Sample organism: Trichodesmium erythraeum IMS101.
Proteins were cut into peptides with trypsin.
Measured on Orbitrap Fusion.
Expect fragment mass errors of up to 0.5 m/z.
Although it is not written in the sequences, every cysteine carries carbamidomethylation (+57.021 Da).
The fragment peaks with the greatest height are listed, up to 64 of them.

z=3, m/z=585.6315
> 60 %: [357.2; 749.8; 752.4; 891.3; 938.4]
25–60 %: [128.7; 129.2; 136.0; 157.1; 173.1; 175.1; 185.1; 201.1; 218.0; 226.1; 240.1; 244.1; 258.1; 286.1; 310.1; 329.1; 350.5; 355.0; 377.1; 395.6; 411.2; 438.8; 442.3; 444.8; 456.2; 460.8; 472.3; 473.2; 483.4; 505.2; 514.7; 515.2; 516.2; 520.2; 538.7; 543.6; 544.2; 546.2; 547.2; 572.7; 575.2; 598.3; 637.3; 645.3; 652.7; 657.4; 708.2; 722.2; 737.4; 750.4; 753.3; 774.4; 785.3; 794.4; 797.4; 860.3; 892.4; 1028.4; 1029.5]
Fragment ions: [(244.1, "y2"), (891.3, "y7"), (1028.4, "y8"), (749.8, "y13++"), (258.1, "b3"), (515.2, "b6"), (226.1, "y2-H2O"), (514.7, "y8++ or b10++"), (136.0, "imm Y"), (892.4, "y7 isotope")]
Rank 1: GTVGEAVIHYQNNQPK 90%
Modified residues: none; Chemical formula: C76H119N23O25; Monoisotopic mass: 1753.8747 Da; Mass error: -1.2 ppm; Explained intensity: 20%; Bond coverage: 5 of 15; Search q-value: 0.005; Taxon: Trichodesmium erythraeum; Residues whose order the peaks leave open: G1-V3, G4-A6, V7-I8, Y10-Q14, P15-K16